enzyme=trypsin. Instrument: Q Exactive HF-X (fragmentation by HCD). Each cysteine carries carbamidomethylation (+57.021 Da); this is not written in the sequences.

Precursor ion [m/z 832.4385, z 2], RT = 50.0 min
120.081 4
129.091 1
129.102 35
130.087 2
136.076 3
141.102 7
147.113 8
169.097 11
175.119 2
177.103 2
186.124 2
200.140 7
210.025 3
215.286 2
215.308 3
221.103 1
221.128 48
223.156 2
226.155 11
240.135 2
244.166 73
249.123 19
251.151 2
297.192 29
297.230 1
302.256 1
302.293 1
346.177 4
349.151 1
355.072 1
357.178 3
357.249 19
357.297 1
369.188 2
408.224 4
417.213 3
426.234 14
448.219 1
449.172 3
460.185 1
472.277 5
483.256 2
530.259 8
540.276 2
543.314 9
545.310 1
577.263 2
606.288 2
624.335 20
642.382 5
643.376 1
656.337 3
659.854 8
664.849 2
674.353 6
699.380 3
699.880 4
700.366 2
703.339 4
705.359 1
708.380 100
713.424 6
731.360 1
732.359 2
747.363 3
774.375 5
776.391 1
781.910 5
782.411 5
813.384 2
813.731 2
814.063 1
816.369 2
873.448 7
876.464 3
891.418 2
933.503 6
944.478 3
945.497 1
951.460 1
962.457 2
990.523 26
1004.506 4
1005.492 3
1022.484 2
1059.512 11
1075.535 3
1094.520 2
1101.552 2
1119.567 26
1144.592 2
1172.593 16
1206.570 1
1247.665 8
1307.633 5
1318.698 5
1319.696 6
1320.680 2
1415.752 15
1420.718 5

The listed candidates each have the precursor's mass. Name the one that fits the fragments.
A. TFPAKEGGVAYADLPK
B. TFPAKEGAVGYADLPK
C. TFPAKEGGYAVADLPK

C, namely TFPAKEGGYAVADLPK.

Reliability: 99%
Peaks accounted for:
120.081 → imm. F
129.102 → y1-H2O
130.087 → y1-NH3
136.076 → imm. Y
141.102 → internal PA-CO
147.113 → y1
169.097 → internal PA
200.140 → internal AK
221.128 → a2
226.155 → y2-H2O
244.166 → y2
249.123 → b2
297.192 → internal PAK
346.177 → b3
349.151 → internal GGYA
357.178 → internal AVAD
357.249 → y3
417.213 → b4
426.234 → internal PAKE
472.277 → y4
483.256 → internal PAKEG
540.276 → internal PAKEGG
543.314 → y5
545.310 → b5
624.335 → y12^2
642.382 → y6
656.337 → b6-H2O
659.854 → y13^2
674.353 → b6
699.380 → y14-H2O^2
699.880 → y14-H2O^2 13C
708.380 → y14^2
713.424 → y7
781.910 → y15^2
782.411 → y15^2 13C
933.503 → y9
951.460 → b9
990.523 → y10
1101.552 → y11-H2O
1119.567 → y11
1247.665 → y12
1307.633 → b13
1318.698 → y13
1319.696 → y13 13C
1415.752 → y14
1420.718 → b14